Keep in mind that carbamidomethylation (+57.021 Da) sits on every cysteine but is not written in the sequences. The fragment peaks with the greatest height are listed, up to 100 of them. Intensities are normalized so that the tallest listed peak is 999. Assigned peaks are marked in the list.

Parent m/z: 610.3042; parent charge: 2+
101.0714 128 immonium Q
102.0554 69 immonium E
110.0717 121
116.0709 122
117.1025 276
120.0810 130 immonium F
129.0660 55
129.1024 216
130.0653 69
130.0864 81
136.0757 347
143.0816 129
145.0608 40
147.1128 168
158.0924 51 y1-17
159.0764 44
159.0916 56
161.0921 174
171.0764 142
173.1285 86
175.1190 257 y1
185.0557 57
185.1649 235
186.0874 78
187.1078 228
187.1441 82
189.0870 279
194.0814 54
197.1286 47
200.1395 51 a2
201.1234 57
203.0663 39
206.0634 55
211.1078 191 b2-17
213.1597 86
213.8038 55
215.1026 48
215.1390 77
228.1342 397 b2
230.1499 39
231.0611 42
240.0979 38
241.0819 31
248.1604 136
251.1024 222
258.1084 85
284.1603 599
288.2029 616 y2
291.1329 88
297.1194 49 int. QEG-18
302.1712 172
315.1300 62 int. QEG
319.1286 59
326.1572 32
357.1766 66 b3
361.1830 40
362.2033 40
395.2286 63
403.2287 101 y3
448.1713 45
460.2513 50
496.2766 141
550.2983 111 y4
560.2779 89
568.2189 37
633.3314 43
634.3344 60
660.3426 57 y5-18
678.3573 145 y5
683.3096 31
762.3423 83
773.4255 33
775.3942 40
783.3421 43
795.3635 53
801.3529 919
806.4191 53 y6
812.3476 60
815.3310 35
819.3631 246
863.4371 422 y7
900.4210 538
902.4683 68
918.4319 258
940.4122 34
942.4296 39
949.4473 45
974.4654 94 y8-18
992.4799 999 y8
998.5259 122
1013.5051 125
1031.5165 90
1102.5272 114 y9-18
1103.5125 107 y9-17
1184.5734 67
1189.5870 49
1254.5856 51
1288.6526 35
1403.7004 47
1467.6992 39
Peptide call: VQEGQQFDIR
Certainty: confident
Other contenders: none in contention
Mods: none; Monoisotopic mass: 1218.5993 Da; Explained intensity: 32%; Cleavages seen: 8 of 9; Neutral mass: 1218.594 Da; Order taken from the database: V1-Q2

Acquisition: The sample is from Nicotiana benthamiana. Peptides were produced with trypsin as the protease. Fragment m/z values are singly charged equivalents where a charge could be assigned, and as recorded otherwise.